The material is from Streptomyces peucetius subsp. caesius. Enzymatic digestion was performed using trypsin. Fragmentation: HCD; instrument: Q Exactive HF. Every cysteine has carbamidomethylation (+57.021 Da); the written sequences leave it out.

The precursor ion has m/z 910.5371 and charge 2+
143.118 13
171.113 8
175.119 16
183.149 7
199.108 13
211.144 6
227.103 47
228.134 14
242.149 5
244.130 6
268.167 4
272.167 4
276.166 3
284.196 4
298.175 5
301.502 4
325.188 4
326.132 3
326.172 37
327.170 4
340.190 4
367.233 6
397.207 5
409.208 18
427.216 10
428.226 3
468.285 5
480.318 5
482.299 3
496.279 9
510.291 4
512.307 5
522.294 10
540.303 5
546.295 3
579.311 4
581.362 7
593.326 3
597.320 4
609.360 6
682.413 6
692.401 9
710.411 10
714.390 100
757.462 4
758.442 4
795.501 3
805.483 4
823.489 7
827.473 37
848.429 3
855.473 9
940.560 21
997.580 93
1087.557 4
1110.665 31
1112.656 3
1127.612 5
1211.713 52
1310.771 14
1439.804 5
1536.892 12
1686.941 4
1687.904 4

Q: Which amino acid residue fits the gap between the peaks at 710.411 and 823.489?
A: Difference 113.078, in line with leucine or isoleucine (L/I) (residue mass 113.084).

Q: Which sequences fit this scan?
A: IGLPEVTLGLLPAGGGVTR, probability 99%

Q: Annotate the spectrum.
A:
143.118,a2
171.113,b2
175.119,y1
183.149,int. LP-28
199.108,int. PE-28
211.144,int. LP
227.103,int. PE
268.167,int. GLP
276.166,y2
284.196,b3
326.172,int. PEV
340.190,int. LPE
397.207,int. GLPE
427.216,int. PEVT
482.299,a5
510.291,b5
540.303,int. PEVTL
546.295,y6
581.362,a6
597.320,int. PEVTLG
609.360,b6
682.413,a7
692.401,b7-18
710.411,b7
714.390,y8
795.501,a8
805.483,b8-18
823.489,b8
827.473,y9
940.560,y10
997.580,y11
1110.665,y12
1211.713,y13
1310.771,y14
1439.804,y15
1536.892,y16